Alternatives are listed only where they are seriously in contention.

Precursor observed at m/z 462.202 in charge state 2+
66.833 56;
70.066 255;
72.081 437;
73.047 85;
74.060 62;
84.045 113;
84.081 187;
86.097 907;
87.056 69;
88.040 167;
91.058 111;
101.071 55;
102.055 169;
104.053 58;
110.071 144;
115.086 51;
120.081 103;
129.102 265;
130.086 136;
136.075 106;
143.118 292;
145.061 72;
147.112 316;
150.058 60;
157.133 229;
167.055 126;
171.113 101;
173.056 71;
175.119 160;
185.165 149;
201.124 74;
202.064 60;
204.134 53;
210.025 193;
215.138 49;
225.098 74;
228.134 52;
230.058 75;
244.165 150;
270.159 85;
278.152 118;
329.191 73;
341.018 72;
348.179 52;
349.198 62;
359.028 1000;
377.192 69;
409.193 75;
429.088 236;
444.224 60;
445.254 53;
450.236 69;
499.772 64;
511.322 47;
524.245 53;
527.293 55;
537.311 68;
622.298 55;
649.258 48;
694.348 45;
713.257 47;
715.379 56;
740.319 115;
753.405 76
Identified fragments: y1 at 147.112; y2 at 278.152; y3 at 409.193; y5 at 622.298; b2 at 173.056; y1-H2O at 129.102; y1-NH3 at 130.086; a1 at 88.040; a2 at 145.061; imm V at 72.081; imm E-H2O at 84.045; imm K-NH3 at 84.081; imm N at 87.056; imm E at 102.055; imm M at 104.053
Potential peptides:
- DGENVMMK (near certain, 99%)
PTMs: none
Formula: C36H62N10O14S2
Share of listed intensity explained: 27%
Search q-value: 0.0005
Source protein: Spermatid perinuclear RNA-binding protein (Strbp, Q91WM1)
Organism: Mus musculus
Order taken from the database: D1-G2, N4-V5

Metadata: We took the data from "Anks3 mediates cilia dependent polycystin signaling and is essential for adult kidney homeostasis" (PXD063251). The sample was obtained from Mus musculus. Sample details: strain: Pkd1 flox/flox; Pax8rtTA; TetOCre; material: primary kidney cell culture; extract: anti-Anks3 immunoprecipitate, 75 kDa gel band. The proteins were cleaved with trypsin. The instrument used was Q Exactive Plus.